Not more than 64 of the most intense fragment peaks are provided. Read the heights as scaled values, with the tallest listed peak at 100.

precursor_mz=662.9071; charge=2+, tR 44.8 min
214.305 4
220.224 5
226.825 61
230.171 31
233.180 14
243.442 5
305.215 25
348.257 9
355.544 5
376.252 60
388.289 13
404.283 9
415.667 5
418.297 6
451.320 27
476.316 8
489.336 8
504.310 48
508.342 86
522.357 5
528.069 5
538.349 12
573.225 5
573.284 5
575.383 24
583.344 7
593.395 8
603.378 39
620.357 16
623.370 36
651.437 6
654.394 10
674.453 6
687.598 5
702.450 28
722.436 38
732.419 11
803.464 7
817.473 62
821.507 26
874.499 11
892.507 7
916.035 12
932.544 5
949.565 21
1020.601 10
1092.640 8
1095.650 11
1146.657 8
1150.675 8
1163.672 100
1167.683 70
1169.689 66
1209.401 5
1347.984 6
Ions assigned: y1 +K[TMTpro] (451.320), y2 +G (508.342), y3 +N[Deamidated] (623.370), y4 +V (722.436), y5 +V (821.507), y6 +Q (949.565), b1 +[TMTpro]-A (376.252), b2 +Q (504.310), b3 +V (603.378), b4 +V (702.450), b5 +N[Deamidated] (817.473), b6 +G (874.499), y6-NH3 (932.544), a1 (348.257), a2 (476.316), a3 (575.383), a4 (674.453), precursor-NH3++ (654.394), intact tag (305.215)
Leading candidate: [TMTpro]-AQVVN[Deamidated]GK[TMTpro] - 0.99
PTMs: a TMTpro tag on the N-terminus, deamidation on N5 and a TMTpro tag on K7
Error: -0.8 ppm
Explained intensity: 50%
Bonds covered: 6 of 6
Source protein: Hemolysin (yugS, Q6MQ43)
Protein's organism: Bdellovibrio bacteriovorus
Residues whose order the peaks leave open: none

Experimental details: Proteins were cut into peptides with trypsin. The spectra were recorded on Orbitrap Fusion Lumos.